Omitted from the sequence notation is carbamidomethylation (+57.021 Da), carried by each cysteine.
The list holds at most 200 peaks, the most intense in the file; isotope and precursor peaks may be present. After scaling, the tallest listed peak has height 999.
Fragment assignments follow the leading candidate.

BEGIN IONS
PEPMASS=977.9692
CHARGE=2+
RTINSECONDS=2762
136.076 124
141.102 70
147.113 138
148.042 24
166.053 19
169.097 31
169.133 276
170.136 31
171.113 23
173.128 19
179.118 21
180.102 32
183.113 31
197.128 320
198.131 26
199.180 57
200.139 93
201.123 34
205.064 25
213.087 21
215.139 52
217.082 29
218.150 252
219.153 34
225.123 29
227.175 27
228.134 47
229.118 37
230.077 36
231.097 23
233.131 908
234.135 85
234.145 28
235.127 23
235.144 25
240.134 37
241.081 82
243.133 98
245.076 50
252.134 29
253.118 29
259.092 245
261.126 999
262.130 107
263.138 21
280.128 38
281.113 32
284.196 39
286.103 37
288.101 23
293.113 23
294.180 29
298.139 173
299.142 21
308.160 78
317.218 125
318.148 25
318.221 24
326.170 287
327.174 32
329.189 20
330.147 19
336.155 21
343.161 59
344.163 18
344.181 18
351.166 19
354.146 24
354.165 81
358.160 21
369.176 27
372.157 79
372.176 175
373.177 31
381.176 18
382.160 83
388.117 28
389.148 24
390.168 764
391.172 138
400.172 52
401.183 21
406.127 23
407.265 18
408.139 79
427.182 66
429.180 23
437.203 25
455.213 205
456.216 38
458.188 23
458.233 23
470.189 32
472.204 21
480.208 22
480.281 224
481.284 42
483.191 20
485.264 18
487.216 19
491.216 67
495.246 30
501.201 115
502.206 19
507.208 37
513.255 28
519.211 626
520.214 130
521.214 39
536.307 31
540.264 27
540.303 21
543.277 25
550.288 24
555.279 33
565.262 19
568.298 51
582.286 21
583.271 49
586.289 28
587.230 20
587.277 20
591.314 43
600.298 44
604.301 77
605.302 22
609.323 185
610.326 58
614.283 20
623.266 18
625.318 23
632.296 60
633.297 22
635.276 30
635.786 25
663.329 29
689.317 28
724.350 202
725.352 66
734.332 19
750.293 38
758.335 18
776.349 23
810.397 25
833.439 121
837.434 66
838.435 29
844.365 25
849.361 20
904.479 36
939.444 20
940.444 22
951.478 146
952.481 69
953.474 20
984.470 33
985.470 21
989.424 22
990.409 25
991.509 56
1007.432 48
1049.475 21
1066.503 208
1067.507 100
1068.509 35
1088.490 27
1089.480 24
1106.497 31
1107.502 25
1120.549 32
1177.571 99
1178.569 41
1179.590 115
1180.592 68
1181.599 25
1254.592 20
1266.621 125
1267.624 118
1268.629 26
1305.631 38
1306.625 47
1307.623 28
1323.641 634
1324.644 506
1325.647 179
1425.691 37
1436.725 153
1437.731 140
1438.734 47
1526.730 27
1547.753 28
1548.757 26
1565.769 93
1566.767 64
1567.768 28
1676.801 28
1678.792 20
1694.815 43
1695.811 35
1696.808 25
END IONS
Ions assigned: 147.113 y(1), 218.150 y(2), 317.218 y(3), 480.281 y(4), 609.323 y(5), 724.350 y(6), 837.434 y(7), 951.478 y(8), 1066.503 y(9), 1179.590 y(10), 1266.621 y(11), 1323.641 y(12), 1436.725 y(13), 1565.769 y(14), 1694.815 y(15), 261.126 b(2), 390.168 b(3), 519.211 b(4), 632.296 b(5), 689.317 b(6), 776.349 b(7), 200.139 y(2)-H2O, 201.123 y(2)-NH3, 591.314 y(5)-H2O, 1049.475 y(9)-NH3, 1305.631 y(12)-H2O, 1306.625 y(12)-NH3, 1547.753 y(14)-H2O, 1676.801 y(15)-H2O, 197.128 b(2)-CH4SO, 326.170 b(3)-CH4SO, 372.157 b(3)-H2O, 455.213 b(4)-CH4SO, 501.201 b(4)-H2O, 568.298 b(5)-CH4SO, 614.283 b(5)-H2O, 625.318 b(6)-CH4SO, 758.335 b(7)-H2O, 233.131 a(2), 491.216 a(4), 604.301 a(5), 171.113 int. IG, 215.139 int. LE-CO, 217.082 int. DE-CO, 225.123 int. LE-H2O, 228.134 int. NI, 229.118 int. LD, 230.077 int. DN, 231.097 int. EE-CO, 235.144 int. YV-CO, 241.081 int. EE-H2O, 243.133 int. LE, 245.076 int. DE, 259.092 int. EE, 263.138 int. YV, 293.113 int. EY, 343.161 int. LDN, 354.165 int. LEE-H2O, 358.160 int. IDE, 372.176 int. LEE, 408.139 int. DEY, 458.188 int. DNID, 472.204 int. NIDE, 485.264 int. LEEI, 507.208 int. DEYV, 136.076 Imm-Y, 198.131 b(2)-CH4SO M+1, 219.153 y(2) M+1, 234.135 a(2) M+1, 262.130 b(2) M+1, 318.221 y(3) M+1, 327.174 b(3)-CH4SO M+1, 344.163 int. LDN M+1, 373.177 int. LEE M+1, 391.172 b(3) M+1, 456.216 b(4)-CH4SO M+1, 481.284 y(4) M+1, 502.206 b(4)-H2O M+1, 520.214 b(4) M+1, 521.214 b(4) M+2, 605.302 a(5) M+1, 610.326 y(5) M+1, 633.297 b(5) M+1, 725.352 y(6) M+1, 838.435 y(7) M+1, 952.481 y(8) M+1, 1067.507 y(9) M+1, 1068.509 y(9) M+2, 1180.592 y(10) M+1, 1181.599 y(10) M+2, 1267.624 y(11) M+1, 1268.629 y(11) M+2, 1307.623 y(12)-NH3 M+1, 1324.644 y(12) M+1, 1325.647 y(12) M+2, 1437.731 y(13) M+1, 1438.734 y(13) M+2, 1548.757 y(14)-H2O M+1, 1566.767 y(14) M+1, 1567.768 y(14) M+2, 1695.811 y(15) M+1, 1696.808 y(15) M+2
Match: M[Oxidation]LEEIGSLDNIDEYVAK - secure, 99%
Mods: oxidation on M1
Calculated monoisotopic mass: 1953.9241 Da
Bond coverage: 15 of 16
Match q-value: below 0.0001
Species: Aliivibrio salmonicida

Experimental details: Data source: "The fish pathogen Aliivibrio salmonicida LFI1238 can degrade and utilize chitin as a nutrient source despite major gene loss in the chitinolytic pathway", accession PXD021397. The sample was prepared from Aliivibrio salmonicida LFI1238. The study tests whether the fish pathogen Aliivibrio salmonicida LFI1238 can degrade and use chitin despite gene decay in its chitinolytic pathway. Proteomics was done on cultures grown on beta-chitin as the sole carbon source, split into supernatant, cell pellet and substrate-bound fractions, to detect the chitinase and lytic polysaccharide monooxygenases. Conditions of this sample: strain: LFI1238; medium: minimal medium with 1% beta-chitin as sole carbon source; time: mid-exponential phase. Proteolysis: trypsin. The instrument in this experiment was Q Exactive; ions were fragmented by HCD.